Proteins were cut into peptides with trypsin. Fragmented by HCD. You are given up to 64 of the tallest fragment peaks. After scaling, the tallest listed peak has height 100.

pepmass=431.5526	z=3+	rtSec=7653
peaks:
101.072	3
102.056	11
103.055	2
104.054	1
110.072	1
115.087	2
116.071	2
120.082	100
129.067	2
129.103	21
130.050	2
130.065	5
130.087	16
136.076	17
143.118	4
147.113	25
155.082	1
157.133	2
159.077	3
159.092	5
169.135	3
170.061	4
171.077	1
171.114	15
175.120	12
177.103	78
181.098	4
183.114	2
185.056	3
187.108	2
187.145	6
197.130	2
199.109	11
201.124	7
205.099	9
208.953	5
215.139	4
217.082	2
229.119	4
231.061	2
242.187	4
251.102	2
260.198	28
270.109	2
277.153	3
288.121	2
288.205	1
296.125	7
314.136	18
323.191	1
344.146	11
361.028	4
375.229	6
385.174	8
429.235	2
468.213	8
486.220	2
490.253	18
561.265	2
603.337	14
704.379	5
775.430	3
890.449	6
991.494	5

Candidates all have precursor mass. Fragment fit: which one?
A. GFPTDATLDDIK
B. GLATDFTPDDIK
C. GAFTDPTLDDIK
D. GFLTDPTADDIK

Candidate A. b and y ions with a match: 10 for A, 5 for B, 7 for C and 5 for D.

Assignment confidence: confident
Assigned peaks: immonium F = 120.082; y1-H2O = 129.103; y1-NH3 = 130.087; y1 = 147.113; int. PT-CO = 171.114; a2 = 177.103; int. PT-H2O = 181.098; int. TL-CO = 187.145; int. TL-H2O = 197.130; int. PT = 199.109; int. LD-CO = 201.124; b2 = 205.099; int. TL = 215.139; int. TD = 217.082; int. LD = 229.119; int. DD = 231.061; y2-H2O = 242.187; y2 = 260.198; int. TDA-H2O = 270.109; int. TDA = 288.121; int. PTD-H2O = 296.125; int. PTD = 314.136; int. LDD = 344.146; y3 = 375.229; int. PTDA = 385.174; int. PTDAT = 486.220; y4 = 490.253; y5 = 603.337; y6 = 704.379; y7 = 775.430; y8 = 890.449; y9 = 991.494